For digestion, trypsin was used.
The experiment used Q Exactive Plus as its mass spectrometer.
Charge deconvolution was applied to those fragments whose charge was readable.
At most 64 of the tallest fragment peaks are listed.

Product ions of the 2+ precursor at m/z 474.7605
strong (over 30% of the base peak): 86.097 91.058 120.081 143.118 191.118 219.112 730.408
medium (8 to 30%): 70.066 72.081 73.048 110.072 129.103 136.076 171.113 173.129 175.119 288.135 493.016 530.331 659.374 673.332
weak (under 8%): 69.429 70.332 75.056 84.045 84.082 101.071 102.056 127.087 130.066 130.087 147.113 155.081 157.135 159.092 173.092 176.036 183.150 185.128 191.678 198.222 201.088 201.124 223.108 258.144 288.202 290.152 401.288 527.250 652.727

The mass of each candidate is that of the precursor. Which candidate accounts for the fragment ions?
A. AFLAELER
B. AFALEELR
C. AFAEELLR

The answer is C, AFAEELLR.

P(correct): 0.99
Annotated peaks:
y6 730.408
a2 191.118
Imm-L/I 86.097
Imm-F 120.081
b2 219.112
y5 659.374
y4 530.331
y1 175.119
y3 401.288
AE internal 201.088
y2 288.202
Imm-E-H2O 84.045
AE-CO internal 173.092
Imm-E 102.056
b3 290.152